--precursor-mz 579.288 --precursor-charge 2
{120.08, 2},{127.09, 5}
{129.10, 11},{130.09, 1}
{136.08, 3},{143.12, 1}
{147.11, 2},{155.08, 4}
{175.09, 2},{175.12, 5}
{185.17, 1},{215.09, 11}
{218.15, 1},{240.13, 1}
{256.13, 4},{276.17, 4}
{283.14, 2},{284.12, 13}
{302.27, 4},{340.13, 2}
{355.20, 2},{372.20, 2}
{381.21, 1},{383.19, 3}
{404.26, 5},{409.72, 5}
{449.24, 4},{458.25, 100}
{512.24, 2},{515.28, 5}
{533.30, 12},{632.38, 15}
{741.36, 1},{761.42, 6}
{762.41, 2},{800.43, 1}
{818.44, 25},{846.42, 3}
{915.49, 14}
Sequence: C(+39.99)VPGEVEKTR 0.75
Assignments: 458.25 -> y8(2+), 818.44 -> y7, 632.38 -> y5, 915.49 -> y8, 284.12 -> int PGE, 533.30 -> y4, 215.09 -> a2, 761.42 -> y6, 175.12 -> y1, 404.26 -> y3, 127.09 -> int PG-CO, 409.72 -> y7(2+), 155.08 -> int PG, 449.24 -> y8-H2O(2+), 276.17 -> y2, 383.19 -> int VPGE, 512.24 -> int PGEVE, 372.20 -> y6-H2O(2+), 340.13 -> b3, 381.21 -> y6(2+), 800.43 -> y7-H2O

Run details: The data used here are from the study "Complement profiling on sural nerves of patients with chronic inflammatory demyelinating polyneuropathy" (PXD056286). The analysed material came from Homo sapiens. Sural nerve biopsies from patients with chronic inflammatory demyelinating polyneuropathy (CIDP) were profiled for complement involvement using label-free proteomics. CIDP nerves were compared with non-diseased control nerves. Sample conditions: material: sural nerve. The protease used was trypsin. Acquisition: HCD on Q Exactive HF.